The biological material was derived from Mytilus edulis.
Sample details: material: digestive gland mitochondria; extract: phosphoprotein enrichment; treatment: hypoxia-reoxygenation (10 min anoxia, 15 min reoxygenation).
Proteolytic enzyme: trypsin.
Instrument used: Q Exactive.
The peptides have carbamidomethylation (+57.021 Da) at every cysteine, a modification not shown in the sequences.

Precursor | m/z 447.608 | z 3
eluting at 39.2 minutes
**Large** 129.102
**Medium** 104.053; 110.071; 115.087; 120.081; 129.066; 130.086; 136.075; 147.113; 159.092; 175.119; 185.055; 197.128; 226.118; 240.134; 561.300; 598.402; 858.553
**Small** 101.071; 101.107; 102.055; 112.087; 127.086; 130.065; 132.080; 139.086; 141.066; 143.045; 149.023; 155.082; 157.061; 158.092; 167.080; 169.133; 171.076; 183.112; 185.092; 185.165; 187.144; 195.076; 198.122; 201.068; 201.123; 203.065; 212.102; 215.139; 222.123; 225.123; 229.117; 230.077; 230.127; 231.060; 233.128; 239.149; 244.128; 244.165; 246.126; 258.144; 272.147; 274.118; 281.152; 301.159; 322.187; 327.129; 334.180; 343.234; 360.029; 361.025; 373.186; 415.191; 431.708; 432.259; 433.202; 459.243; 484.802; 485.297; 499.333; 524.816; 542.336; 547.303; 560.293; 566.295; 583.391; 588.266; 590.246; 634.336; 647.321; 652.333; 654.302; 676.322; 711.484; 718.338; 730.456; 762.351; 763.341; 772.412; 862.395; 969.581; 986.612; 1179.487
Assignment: EKPQFIVRPVK
Confidence: very strong, 99%
PTMs: none
Bond coverage: 8 of 10
Taxon: Mytilus edulis
Order not fixed by the main ion series: E1-K2, P9-V10
Labelled peaks: {"imm Q": 101.07, "imm K": 101.11, "a1": 102.06, "imm R-NH3": 112.09, "imm F": 120.08, "y1-H2O": 129.10, "y1-NH3": 130.09, "y1": 147.11, "b4-H2O^2+": 233.13, "b2-H2O": 240.13, "b2": 258.14, "y3": 343.23, "internal PQF": 373.19, "y8-NH3^2+": 485.30, "y4": 499.33, "y9^2+": 542.34, "y5": 598.40, "y6": 711.48, "y7": 858.55, "y8-NH3": 969.58, "y8": 986.61}